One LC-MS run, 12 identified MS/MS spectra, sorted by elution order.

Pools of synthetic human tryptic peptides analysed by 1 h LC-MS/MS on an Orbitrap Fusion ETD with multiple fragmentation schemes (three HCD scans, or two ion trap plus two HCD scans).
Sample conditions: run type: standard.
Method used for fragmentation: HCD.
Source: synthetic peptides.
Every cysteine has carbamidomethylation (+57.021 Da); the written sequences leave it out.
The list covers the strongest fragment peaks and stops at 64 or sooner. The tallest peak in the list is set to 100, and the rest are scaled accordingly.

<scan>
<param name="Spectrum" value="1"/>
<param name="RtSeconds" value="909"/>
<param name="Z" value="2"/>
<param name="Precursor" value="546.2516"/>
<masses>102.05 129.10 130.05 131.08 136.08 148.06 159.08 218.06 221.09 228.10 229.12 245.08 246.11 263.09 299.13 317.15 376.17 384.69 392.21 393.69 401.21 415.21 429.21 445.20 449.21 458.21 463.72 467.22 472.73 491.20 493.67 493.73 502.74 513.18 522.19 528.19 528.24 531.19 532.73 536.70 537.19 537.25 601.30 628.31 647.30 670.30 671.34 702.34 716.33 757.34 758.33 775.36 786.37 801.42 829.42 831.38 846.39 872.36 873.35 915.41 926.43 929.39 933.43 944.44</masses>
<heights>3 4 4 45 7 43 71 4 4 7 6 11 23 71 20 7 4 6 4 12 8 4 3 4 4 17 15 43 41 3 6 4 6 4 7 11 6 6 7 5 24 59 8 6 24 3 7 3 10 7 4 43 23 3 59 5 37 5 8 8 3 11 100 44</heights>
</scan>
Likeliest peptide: SASAQRDLDE
ID confidence: 99%
Assignments: 933.43 y8 | 159.08 b2 | 263.09 y2 | 829.42 b8 | 537.25 prec-18^2+ | 131.08 a2 | 944.44 b9 | 775.36 y6 | 148.06 y1 | 467.22 y8^2+ | 472.73 b9^2+ | 846.39 y7 | 647.30 y5 | 246.11 b3 | 299.13 b4-18 | 458.21 y8-18^2+ | 463.72 b9-18^2+ | 245.08 y2-18 | 716.33 b7 | 601.30 b6 | 915.41 y8-18 | 317.15 b4 | 757.34 y6-18 | 228.10 b3-18 | 229.12 DL internal | 502.74 y9^2+ | 130.05 y1-18 | 493.73 y9-18^2+ | 415.21 b8^2+ | 445.20 b5 | 758.33 y6-17 | 376.17 y3 | 926.43 b9-18 | 102.05 immonium E | 491.20 y4 | 801.42 a8

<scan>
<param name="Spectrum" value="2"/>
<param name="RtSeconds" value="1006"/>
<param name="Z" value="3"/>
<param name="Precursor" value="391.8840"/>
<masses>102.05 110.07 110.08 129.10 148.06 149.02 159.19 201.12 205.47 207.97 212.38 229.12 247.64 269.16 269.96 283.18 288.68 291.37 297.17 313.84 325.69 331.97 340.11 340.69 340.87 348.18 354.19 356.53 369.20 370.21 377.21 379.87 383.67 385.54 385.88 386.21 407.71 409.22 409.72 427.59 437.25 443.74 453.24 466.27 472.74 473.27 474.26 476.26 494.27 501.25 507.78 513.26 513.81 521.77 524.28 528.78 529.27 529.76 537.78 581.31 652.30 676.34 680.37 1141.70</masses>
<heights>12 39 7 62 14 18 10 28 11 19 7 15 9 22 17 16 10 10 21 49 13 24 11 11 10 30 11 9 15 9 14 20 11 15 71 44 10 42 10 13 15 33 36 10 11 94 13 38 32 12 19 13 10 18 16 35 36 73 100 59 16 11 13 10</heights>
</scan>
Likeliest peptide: VEKHVGSPAHL
ID confidence: 99%
Assignments: 537.78 y10^2+ | 473.27 y9^2+ | 385.88 prec-18^3+ | 581.31 y6 | 386.21 prec-17^3+ | 409.22 y8^2+ | 110.07 immonium H | 476.26 b4-18 | 453.24 b9^2+ | 529.27 y10-17^2+ | 528.78 y10-18^2+ | 494.27 b4 | 201.12 a2 | 269.16 y2 | 297.17 b5^2+ | 521.77 b10^2+ | 524.28 y5 | 369.20 b7^2+ | 437.25 y4 | 229.12 b2 | 325.69 b6^2+ | 680.37 y7 | 513.26 b10-17^2+ | 102.05 immonium E | 340.69 y7^2+ | 247.64 b4^2+

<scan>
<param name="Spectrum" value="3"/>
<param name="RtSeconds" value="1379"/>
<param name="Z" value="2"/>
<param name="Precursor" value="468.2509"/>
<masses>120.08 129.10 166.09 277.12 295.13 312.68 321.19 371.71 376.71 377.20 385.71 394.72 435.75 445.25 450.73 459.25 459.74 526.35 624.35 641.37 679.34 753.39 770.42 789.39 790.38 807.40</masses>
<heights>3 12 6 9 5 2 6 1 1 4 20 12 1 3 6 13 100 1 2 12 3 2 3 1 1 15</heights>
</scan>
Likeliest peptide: KQRLDEF
ID confidence: 99%
Assignments: 459.74 prec-17^2+ | 385.71 b6^2+ | 807.40 y6 | 459.25 prec-18^2+ | 641.37 b5 | 277.12 y2-18 | 321.19 b5^2+ | 166.09 y1 | 295.13 y2 | 377.20 b6-17^2+ | 679.34 y5 | 770.42 b6 | 120.08 immonium F | 312.68 b5-17^2+ | 753.39 b6-17 | 624.35 b5-17 | 789.39 y6-18 | 526.35 b4 | 376.71 b6-18^2+

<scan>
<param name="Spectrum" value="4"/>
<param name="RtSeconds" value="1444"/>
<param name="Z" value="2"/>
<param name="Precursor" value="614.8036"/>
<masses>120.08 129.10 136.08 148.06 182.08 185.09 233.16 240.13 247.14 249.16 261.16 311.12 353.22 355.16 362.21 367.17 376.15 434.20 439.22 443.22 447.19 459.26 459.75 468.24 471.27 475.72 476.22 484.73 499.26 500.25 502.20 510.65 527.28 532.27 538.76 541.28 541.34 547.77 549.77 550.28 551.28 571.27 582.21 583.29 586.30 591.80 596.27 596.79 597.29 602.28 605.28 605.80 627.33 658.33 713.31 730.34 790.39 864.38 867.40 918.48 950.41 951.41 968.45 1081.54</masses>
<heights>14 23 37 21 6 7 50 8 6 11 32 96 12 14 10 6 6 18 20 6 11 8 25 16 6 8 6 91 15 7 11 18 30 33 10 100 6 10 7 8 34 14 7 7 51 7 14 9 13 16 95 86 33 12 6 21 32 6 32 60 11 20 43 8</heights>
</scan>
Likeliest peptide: FLTHQYKYE
ID confidence: 99%
Assignments: 541.28 b8^2+ | 311.12 y2 | 484.73 y7^2+ | 605.80 prec-18^2+ | 918.48 b7 | 233.16 a2 | 968.45 y7 | 136.08 immonium Y | 532.27 b8-18^2+ | 627.33 b5 | 867.40 y6 | 790.39 b6 | 261.16 b2 | 459.75 b7^2+ | 730.34 y5 | 148.06 y1 | 951.41 y7-17 | 439.22 y3 | 434.20 y6^2+ | 602.28 y4 | 499.26 b4 | 120.08 immonium F | 362.21 b3 | 1081.54 b8 | 475.72 y7-18^2+ | 583.29 QYKY internal | 471.27 a4 | 367.17 THQ internal | 713.31 y5-17 | 476.22 y7-17^2+

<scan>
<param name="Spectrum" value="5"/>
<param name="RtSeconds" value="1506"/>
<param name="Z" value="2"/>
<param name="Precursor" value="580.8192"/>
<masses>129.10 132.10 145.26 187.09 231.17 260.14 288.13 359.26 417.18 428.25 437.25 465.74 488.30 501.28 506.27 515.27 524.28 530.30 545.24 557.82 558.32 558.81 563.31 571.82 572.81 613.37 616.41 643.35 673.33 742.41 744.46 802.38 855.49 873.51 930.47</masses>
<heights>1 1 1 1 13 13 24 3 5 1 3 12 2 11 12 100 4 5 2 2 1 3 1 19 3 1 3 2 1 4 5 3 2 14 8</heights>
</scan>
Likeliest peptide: TWEQKEKVL
ID confidence: 99%
Assignments: 515.27 b8^2+ | 288.13 b2 | 571.82 prec-18^2+ | 873.51 y7 | 231.17 y2 | 260.14 a2 | 465.74 b7^2+ | 506.27 b8-18^2+ | 930.47 b7 | 530.30 y8^2+ | 417.18 b3 | 744.46 y6 | 802.38 b6 | 616.41 y5 | 359.26 y3 | 437.25 y7^2+ | 855.49 y7-18 | 488.30 y4 | 545.24 b4 | 673.33 b5 | 428.25 y7-18^2+ | 132.10 y1

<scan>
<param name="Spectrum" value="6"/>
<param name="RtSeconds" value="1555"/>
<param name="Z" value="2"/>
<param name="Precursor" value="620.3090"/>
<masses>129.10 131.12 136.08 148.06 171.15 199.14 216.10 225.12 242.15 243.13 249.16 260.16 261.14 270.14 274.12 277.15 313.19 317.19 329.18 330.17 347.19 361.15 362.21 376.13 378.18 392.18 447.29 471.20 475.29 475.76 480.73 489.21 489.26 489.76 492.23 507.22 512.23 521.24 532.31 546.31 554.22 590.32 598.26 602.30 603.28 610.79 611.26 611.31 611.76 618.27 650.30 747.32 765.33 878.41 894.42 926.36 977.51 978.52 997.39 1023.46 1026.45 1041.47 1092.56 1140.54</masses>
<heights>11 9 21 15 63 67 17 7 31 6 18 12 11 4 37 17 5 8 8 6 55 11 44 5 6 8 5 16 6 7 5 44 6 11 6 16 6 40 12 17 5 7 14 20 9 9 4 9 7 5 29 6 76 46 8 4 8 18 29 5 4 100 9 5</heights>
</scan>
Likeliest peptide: VVYLDGTKSEE
ID confidence: 99%
Assignments: 1041.47 y9 | 765.33 y7 | 199.14 b2 | 171.15 a2 | 878.41 y8 | 362.21 b3 | 521.24 y9^2+ | 650.30 y6 | 136.08 immonium Y | 249.16 YL-28 internal | 277.15 YL internal | 148.06 y1 | 1092.56 b10 | 392.18 YLD internal | 590.32 b5 | 492.23 y4 | 475.29 b4 | 512.23 y9-18^2+ | 747.32 y7-18 | 447.29 a4 | 1023.46 y9-18 | 1140.54 y10

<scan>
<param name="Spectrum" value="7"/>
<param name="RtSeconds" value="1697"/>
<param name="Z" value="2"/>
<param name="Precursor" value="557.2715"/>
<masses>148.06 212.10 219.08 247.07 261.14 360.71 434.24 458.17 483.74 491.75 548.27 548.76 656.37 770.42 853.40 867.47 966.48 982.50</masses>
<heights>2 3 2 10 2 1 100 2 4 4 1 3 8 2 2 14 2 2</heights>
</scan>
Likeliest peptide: MDPNPRAALE
ID confidence: 99%
Assignments: 434.24 y8^2+ | 867.47 y8 | 247.07 b2 | 656.37 y6 | 491.75 y9^2+ | 483.74 b9^2+ | 548.76 prec-17^2+ | 212.10 PN internal | 148.06 y1 | 219.08 a2 | 261.14 y2 | 982.50 y9 | 853.40 b8 | 966.48 b9 | 458.17 b4 | 770.42 y7 | 548.27 prec-18^2+

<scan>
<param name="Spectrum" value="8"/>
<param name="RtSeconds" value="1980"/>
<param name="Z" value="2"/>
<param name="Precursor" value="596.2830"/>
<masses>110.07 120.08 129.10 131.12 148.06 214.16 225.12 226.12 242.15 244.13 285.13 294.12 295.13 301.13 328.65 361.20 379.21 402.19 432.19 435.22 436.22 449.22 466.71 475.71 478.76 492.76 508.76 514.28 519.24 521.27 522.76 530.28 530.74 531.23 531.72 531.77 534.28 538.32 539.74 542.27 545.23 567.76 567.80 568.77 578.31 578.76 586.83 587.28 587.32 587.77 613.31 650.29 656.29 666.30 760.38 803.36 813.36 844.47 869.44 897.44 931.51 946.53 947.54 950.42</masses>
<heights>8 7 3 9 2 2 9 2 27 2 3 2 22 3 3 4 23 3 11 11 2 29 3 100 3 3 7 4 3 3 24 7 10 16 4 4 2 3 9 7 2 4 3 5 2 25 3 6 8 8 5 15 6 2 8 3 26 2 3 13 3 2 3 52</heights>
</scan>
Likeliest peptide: LQHYAFHFE
ID confidence: 99%
Assignments: 475.71 y7^2+ | 950.42 y7 | 449.22 b7^2+ | 242.15 b2 | 813.36 y6 | 522.76 b8^2+ | 379.21 b3 | 295.13 y2 | 531.23 y8-17^2+ | 650.29 y5 | 897.44 b7 | 432.19 y3 | 530.74 y8-18^2+ | 225.12 b2-17 | 539.74 y8^2+ | 760.38 b6 | 110.07 immonium H | 587.77 prec-17^2+ | 120.08 immonium F | 542.27 b4 | 587.28 prec-18^2+ | 613.31 b5 | 514.28 a4 | 361.20 b3-18 | 519.24 HYAF internal | 301.13 HY internal | 869.44 a7 | 285.13 FH internal | 466.71 y7-18^2+ | 148.06 y1 | 214.16 a2

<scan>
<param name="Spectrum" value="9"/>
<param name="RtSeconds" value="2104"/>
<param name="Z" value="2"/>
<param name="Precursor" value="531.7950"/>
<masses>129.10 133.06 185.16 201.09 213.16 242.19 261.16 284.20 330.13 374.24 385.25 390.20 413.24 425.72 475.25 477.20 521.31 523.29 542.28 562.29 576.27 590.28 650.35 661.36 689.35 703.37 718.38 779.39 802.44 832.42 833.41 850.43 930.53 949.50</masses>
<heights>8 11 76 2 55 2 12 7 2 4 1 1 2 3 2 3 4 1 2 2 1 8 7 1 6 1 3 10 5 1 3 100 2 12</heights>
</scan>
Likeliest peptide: IVAEEFLKN
ID confidence: 99%
Assignments: 850.43 y7 | 185.16 a2 | 213.16 b2 | 261.16 y2 | 949.50 y8 | 133.06 y1 | 779.39 y6 | 650.35 y5 | 284.20 b3 | 689.35 b6 | 802.44 b7 | 521.31 y4 | 374.24 y3 | 833.41 y7-17 | 477.20 AEEF internal | 425.72 y7^2+ | 475.25 y8^2+ | 413.24 b4 | 242.19 LK internal | 201.09 AE internal | 930.53 b8 | 542.28 b5 | 330.13 AEE internal | 523.29 prec-17^2+ | 832.42 y7-18 | 385.25 a4 | 390.20 y6^2+ | 661.36 a6

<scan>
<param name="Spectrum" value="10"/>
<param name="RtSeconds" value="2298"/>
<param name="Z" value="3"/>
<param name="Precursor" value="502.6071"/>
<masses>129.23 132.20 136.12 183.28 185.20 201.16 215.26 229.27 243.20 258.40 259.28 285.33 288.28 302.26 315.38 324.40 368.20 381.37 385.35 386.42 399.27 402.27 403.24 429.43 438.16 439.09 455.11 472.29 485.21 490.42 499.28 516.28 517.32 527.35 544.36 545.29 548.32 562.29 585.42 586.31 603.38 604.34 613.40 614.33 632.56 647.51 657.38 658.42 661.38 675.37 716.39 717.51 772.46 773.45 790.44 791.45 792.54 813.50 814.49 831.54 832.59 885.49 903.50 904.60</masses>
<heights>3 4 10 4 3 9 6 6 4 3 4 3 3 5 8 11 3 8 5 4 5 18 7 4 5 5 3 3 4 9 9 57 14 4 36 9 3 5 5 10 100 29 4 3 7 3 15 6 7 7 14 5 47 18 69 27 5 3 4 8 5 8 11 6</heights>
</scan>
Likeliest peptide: ELRYLDLSNNRL
ID confidence: 85%
Assignments: 516.28 y4 | 657.38 b5-18 | 903.50 b7 | 545.29 y9-18^2+ | 885.49 b7-18 | 562.29 b4

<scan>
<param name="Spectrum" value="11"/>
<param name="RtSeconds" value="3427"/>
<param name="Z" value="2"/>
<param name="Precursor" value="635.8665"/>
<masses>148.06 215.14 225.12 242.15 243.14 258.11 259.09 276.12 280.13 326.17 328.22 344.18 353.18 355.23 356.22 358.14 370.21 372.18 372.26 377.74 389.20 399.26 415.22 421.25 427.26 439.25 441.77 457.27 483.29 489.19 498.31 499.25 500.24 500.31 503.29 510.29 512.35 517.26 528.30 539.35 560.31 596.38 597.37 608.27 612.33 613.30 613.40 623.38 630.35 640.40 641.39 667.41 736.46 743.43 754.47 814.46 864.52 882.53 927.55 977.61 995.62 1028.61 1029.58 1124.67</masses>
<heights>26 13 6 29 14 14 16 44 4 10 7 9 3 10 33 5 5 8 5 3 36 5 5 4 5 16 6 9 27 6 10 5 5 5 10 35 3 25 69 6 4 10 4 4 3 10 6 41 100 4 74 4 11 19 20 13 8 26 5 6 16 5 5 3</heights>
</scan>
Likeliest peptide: EITLAILQLQE
ID confidence: 99%
Assignments: 630.35 y5 | 641.39 b6 | 528.30 b5 | 276.12 y2 | 623.38 b6-18 | 389.20 y3 | 510.29 b5-18 | 242.15 LQ internal | 483.29 LQLQ internal | 882.53 b8 | 148.06 y1 | 517.26 y4 | 754.47 b7 | 743.43 y6 | 995.62 b9 | 439.25 b4-18 | 259.09 y2-17 | 258.11 y2-18 | 243.14 b2 | 814.46 y7 | 215.14 a2 | 736.46 b7-18 | 355.23 ILQ internal | 326.17 b3-18 | 344.18 b3 | 457.27 b4 | 864.52 b8-18 | 372.18 y3-17 | 328.22 ITL internal | 977.61 b9-18 | 225.12 b2-18 | 499.25 y4-18 | 1028.61 y9 | 500.31 a5 | 370.21 QLQ internal | 399.26 ITLA internal | 927.55 y8 | 612.33 y5-18

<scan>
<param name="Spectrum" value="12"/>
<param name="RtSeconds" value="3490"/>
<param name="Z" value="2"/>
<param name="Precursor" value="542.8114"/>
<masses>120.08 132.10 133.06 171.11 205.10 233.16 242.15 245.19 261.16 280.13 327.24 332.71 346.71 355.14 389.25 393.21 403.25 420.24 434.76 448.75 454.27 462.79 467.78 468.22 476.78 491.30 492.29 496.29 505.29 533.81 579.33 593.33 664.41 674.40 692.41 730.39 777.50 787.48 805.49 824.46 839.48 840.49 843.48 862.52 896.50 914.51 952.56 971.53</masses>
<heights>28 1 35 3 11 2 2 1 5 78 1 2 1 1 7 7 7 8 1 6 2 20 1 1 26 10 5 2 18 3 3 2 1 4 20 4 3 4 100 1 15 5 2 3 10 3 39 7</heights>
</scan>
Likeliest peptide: IGAIHSLIFGG
ID confidence: 99%
Assignments: 805.49 b8 | 280.13 y3 | 952.56 b9 | 133.06 y2 | 120.08 immonium F | 476.78 b9^2+ | 692.41 b7 | 505.29 b10^2+ | 205.10 FG internal | 896.50 y9-18 | 971.53 y10 | 403.25 b8^2+ | 393.21 y4 | 448.75 y9-18^2+ | 261.16 IF internal | 492.29 b5 | 787.48 b8-18 | 674.40 b7-18 | 730.39 y7 | 171.11 b2 | 914.51 y9 | 777.50 a8 | 579.33 b6 | 242.15 b3 | 843.48 y8 | 593.33 y6 | 496.29 b10-18^2+ | 233.16 IF-28 internal | 467.78 b9-18^2+ | 346.71 b7^2+ | 664.41 a7